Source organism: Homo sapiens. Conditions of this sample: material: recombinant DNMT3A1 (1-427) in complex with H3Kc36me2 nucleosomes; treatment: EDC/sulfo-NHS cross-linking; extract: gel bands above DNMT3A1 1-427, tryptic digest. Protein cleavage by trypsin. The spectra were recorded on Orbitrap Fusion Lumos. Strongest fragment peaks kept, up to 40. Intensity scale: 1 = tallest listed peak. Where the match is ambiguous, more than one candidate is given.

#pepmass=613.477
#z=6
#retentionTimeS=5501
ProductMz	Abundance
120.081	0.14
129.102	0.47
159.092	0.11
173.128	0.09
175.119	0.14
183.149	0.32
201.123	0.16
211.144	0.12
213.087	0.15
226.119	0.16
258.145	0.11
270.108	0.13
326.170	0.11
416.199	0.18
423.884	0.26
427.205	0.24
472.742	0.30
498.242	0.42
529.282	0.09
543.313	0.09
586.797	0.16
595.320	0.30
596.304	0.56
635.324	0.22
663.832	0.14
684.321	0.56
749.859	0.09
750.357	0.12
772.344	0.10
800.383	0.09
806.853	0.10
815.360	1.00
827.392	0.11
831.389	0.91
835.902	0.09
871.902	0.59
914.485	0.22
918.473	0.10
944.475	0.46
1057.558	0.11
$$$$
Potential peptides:
1. VTVEHPDKLEEK[+58.0055]FPQVAATGDGPDIIFWAHDR - outside chance, 15%
2. VTVEHPDK[+58.0055]LEEKFPQVAATGDGPDIIFWAHDR - outside chance, 15%
The site of the modification is ambiguous.
Fragment assignments (first sequence):
y6+ 831.389
y5+ 684.321
y7+ 944.475
y4+ 498.242
y7++ 472.742
y10+++ 423.884
y3+ 427.205
y10++ 635.324
y6++ 416.199
y9++ 586.797
b2+ 201.123
internal-PQ 226.119
internal-PD 213.087
F immonium 120.081
y1+ 175.119
y11++ 663.832
internal-DGP 270.108
y13++ iso1 750.357
y8+ 1057.558
internal-PDI 326.170
W immonium 159.092
y15-NH3++ 827.392
y13++ 749.859
a2+ 173.128
y8++ 529.282
y15++ 835.902
y14++ 800.383